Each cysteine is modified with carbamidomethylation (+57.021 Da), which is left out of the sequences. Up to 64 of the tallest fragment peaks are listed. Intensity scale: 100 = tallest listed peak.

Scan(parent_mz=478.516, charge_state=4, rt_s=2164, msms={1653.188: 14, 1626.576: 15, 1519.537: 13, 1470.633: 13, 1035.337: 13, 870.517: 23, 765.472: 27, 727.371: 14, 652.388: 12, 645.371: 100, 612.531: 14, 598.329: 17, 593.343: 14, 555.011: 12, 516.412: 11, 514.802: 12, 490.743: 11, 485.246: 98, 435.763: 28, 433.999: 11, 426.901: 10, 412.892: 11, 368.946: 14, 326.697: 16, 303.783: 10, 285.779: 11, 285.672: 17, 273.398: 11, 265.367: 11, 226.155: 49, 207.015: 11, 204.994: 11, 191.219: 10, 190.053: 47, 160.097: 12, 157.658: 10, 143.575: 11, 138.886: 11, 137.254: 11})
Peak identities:
435.763 y7²⁺
485.246 b4
598.329 b5
645.371 y5
727.371 b6
870.517 y7
Sequences that fit:
- VRNDLENSLPKPYLPR 0.90
Elemental formula: C85H139N25O25
Measured neutral mass: 1910.035 Da
Stretches of unproven order: V1-D4, N7-L9, P10-K11, P12-R16

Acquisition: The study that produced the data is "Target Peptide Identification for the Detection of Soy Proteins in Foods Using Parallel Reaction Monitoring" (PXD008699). This sample is of Glycine max origin. Soy ingredients extracted in 50 mM Tris-HCl pH 8.6 with 6 M urea, 20 mM DTT, 1% PVPP; in-solution trypsin digestion, C18 spin column cleanup; LC-MS/MS top 10 data-dependent acquisition on Q Exactive Plus Orbitrap. Experimental condition: material: seed (soy ingredient); extract: Tris-HCl urea DTT PVPP buffer, tryptic digest. The proteins had been digested by trypsin. Acquired with HCD fragmentation.